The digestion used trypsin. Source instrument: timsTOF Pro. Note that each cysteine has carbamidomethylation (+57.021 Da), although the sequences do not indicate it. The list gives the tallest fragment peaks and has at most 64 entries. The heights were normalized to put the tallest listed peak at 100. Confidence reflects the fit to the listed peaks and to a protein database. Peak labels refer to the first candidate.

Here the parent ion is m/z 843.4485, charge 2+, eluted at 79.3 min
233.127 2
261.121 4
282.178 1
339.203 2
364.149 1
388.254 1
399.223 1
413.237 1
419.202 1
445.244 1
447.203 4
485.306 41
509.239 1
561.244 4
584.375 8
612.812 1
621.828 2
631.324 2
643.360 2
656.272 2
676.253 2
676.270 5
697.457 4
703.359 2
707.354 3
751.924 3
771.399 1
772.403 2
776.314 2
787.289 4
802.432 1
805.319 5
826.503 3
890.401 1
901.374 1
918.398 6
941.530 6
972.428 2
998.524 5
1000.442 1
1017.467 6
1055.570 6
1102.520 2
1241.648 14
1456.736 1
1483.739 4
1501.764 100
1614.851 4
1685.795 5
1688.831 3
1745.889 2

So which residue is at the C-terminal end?
Lysine [K].

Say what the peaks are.
233.127 → PY-CO internal
261.121 → PY internal
282.178 → b3
339.203 → PQI internal
388.254 → y3
445.244 → b4
447.203 → PYW internal
485.306 → y4
561.244 → PYWN internal
584.375 → y5
612.812 → y10-NH3(2+)
631.324 → b5
676.270 → PYWND internal
697.457 → y6
805.319 → PYWNDE internal
826.503 → y7
941.530 → y8
1055.570 → y9
1102.520 → b9
1241.648 → y10
1483.739 → y12-H2O
1501.764 → y12
1614.851 → y13

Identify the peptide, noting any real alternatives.
ALPYWNDEIVPQIK (99%)